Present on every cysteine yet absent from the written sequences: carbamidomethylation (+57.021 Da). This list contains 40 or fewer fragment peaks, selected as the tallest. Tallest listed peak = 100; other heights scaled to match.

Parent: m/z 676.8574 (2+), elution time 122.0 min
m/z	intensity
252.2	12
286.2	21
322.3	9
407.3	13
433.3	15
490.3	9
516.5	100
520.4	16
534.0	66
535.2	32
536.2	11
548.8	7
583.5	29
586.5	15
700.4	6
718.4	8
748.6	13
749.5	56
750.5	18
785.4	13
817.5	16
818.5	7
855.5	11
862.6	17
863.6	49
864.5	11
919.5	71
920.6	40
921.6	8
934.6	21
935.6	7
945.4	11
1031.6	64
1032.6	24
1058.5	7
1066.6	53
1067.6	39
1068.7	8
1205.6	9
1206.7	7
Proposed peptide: YGTPADIDFLIK (almost certain, 98%)
Chemical formula: C64H97N13O19
Precursor error: -1.6 ppm
Share of listed intensity explained: 38%
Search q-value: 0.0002
Species: Bdellovibrio bacteriovorus
Peak labels: 322.3 -> b3, 490.3 -> b5, 516.5 -> y9++, 520.4 -> y4, 586.5 -> y11-H2O++, 700.4 -> b7-H2O, 718.4 -> b7, 748.6 -> y6, 863.6 -> y7, 864.5 -> y7 M+1, 934.6 -> y8, 935.6 -> y8 M+1, 1031.6 -> y9, 1032.6 -> y9 M+1, 1206.7 -> b11

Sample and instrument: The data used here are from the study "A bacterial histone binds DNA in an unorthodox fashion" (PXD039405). Recorded for this sample: organism: Bdellovibrio bacteriovorus; material: cells; extract: sucrose gradient top fraction (soluble cytosolic proteins); method: LTQ Orbitrap Velos, CID, 120 min stepped gradient. Digested with trypsin. The data were collected using CID fragmentation. Fragment masses are of low resolution, good to about 0.5 m/z.